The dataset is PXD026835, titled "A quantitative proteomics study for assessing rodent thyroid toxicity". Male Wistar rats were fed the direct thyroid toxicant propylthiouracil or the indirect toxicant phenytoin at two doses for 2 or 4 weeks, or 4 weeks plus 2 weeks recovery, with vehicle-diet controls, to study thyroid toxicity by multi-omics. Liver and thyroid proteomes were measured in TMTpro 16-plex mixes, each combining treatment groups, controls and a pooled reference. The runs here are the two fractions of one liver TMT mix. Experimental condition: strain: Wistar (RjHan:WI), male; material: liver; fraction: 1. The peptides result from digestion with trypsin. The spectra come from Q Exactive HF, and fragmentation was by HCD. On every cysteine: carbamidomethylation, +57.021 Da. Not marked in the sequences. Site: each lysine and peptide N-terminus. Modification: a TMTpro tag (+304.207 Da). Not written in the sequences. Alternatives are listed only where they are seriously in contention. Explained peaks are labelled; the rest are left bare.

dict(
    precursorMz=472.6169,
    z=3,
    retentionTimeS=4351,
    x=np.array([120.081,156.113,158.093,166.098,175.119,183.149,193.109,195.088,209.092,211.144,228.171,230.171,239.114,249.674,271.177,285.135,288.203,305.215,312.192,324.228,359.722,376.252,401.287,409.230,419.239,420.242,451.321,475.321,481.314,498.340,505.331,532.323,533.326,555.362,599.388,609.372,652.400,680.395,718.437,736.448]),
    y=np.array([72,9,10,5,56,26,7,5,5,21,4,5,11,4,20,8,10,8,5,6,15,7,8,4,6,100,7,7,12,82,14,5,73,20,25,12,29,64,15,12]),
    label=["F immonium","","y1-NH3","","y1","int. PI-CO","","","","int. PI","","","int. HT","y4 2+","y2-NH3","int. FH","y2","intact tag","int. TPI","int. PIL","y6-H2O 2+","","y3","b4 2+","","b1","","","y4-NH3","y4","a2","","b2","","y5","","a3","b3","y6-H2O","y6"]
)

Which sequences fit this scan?
DLFHTPILR (99%)

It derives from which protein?
Integral membrane transport protein UST5r (Ust5r, A0A9K3Y8C4), residues 339 to 347; number of other genes with the same peptide: 1.

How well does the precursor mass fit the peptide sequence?
The error is +2.2 ppm, given a calculated m/z of 472.6159.

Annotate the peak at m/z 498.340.
Assignment for m/z 498.340: y4, i.e. the last 4 residues (PILR), charge 1+.